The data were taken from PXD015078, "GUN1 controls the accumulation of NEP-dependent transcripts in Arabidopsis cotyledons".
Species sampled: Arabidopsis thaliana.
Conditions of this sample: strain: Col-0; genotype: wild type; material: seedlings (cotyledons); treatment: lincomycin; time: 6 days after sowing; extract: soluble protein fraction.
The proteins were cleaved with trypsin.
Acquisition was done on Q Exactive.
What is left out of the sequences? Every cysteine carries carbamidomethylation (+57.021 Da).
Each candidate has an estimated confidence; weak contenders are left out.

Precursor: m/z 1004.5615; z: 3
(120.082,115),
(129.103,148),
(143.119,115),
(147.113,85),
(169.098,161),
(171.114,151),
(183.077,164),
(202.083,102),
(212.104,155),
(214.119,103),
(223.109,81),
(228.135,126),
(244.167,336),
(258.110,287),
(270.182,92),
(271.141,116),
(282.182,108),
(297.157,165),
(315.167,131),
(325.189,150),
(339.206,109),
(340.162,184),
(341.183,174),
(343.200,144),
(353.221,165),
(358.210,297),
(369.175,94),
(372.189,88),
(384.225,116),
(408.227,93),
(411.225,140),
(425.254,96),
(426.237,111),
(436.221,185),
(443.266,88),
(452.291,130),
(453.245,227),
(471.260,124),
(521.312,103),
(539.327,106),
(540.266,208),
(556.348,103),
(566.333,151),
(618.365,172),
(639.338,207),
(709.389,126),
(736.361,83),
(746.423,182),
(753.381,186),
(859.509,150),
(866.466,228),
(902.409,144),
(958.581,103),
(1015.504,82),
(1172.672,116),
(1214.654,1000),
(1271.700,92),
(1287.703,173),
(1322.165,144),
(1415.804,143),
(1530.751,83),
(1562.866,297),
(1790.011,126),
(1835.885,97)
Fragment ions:
m/z 147.113: y1 +K
m/z 244.167: y2 +P
m/z 358.210: y3 +N
m/z 618.365: y5 +FI
m/z 746.423: y6 +Q
m/z 859.509: y7 +I
m/z 958.581: y8 +V
m/z 1172.672: y10 +DV
m/z 1287.703: y11 +D
m/z 1415.804: y12 +K
m/z 1562.866: y13 +F
m/z 1790.011: y15 +NI
m/z 1214.654: y21++
m/z 171.114: b2 +IG
m/z 270.182: b3 +V
m/z 384.225: b4 +N
m/z 471.260: b5 +S
m/z 129.103: y1-H2O
m/z 341.183: y3-NH3
m/z 453.245: b5-H2O
m/z 566.333: b6-H2O
m/z 143.119: a2
m/z 443.266: a5
m/z 169.098: PA internal
m/z 202.083: NS internal
m/z 212.104: NP internal
m/z 214.119: VN internal
m/z 228.135: NI internal
m/z 271.141: GVN internal
m/z 282.182: IPA internal
m/z 297.157: NSI-H2O internal
m/z 315.167: NSI internal
m/z 325.189: INP internal
m/z 411.225: PAIE internal
m/z 540.266: PAIEE internal
m/z 639.338: PAIEEV internal
m/z 120.082: imm F
Candidate peptides:
1. IGVNSIPAIEEVNIFKDDVVIQFINPK (99%)
Modifications: none | Precursor error: +8.2 ppm | Backbone bonds with an ion: 17 of 26 | Observed mass: 3010.663 Da | Stretches of unproven order: I1-G2, P7-V12, N13-I14, D18-V19, F23-I24